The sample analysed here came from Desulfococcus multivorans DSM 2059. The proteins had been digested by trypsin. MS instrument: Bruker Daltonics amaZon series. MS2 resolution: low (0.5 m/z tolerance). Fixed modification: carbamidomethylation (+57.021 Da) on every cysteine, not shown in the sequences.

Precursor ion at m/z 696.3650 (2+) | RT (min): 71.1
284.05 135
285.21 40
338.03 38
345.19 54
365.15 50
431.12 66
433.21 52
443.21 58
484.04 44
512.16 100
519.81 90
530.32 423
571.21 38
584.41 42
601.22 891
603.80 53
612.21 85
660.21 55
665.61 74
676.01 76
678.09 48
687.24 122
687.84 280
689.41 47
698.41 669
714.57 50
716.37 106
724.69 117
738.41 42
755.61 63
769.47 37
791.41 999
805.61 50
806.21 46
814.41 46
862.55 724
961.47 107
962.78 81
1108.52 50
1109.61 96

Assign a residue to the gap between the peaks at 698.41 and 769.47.
Observed 71.06, residue mass 71.04, matched to alanine (A).

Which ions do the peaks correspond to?
- 791.41: y7
- 862.55: y8 +A
- 961.47: y9 +V
- 1108.52: y10 +F
- 612.21: y11²⁺ +D
- 284.05: b3 +APD
- 431.12: b4 +F
- 530.32: b5 +V
- 601.22: b6 +A
- 698.41: b7 +P
- 769.47: b8 +A
- 443.21: y4-NH3
- 512.16: b5-H2O
- 687.24: p-H2O²⁺

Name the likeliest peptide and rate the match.
#1 APDFVAPAYQQGK (confidence 0.99)

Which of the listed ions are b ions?
b3, b4, b5, b6, b7 and b8.